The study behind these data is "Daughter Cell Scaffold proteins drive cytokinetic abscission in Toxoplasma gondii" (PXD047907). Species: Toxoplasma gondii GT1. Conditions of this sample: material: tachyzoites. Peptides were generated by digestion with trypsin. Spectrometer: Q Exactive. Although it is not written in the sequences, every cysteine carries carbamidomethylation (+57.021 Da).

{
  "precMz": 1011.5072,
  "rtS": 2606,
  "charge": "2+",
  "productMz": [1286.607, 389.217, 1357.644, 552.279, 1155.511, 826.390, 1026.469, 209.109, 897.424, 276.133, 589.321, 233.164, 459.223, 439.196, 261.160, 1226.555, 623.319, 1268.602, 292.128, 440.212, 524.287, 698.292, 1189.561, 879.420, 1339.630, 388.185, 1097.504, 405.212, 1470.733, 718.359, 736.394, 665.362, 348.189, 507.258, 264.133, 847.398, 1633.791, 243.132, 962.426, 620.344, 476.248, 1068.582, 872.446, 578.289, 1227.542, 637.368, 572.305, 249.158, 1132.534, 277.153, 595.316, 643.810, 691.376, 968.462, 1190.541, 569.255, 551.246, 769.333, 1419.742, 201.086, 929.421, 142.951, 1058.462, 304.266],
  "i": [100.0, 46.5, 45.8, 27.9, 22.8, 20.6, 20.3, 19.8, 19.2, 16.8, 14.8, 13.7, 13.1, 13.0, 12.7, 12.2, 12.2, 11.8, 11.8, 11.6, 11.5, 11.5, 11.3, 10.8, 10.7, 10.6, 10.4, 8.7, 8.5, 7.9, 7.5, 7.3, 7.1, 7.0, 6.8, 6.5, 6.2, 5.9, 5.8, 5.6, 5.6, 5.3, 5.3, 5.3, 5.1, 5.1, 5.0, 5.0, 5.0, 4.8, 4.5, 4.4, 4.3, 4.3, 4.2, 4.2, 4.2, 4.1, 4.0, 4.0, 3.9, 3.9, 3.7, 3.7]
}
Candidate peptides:
#1 LFQYIAPGGLDEEKAEEL (prob. 99%)
Modified residues: none
Formula: C92H140N20O31
Precursor mass error: +0.3 ppm
Share of listed intensity explained: 64%
Cleavages seen: 11 of 17
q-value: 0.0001
Protein match: Transmembrane protein (TGGT1_310790, S7UTU9)
Residues: 202-219
Observed mass: 2021.000 Da
Fragment assignments: 589.321 is y5, 718.359 is y6, 847.398 is y7, 962.426 is y8, 1132.534 is y10, 1189.561 is y11, 1286.607 is y12, 643.810 is y12(2+), 1357.644 is y13, 1470.733 is y14, 1633.791 is y15, 261.160 is b2, 389.217 is b3, 552.279 is b4, 665.362 is b5, 736.394 is b6, 243.132 is y2-H2O, 1268.602 is y12-H2O, 1339.630 is y13-H2O, 233.164 is a2, 524.287 is a4, 637.368 is a5, 201.086 is int. AE, 249.158 is int. YI-CO, 264.133 is int. QY-CO, 276.133 is int. FQ, 277.153 is int. YI, 292.128 is int. QY, 348.189 is int. YIA, 405.212 is int. QYI, 439.196 is int. FQY, 440.212 is int. PGGLD, 476.248 is int. QYIA, 569.255 is int. PGGLDE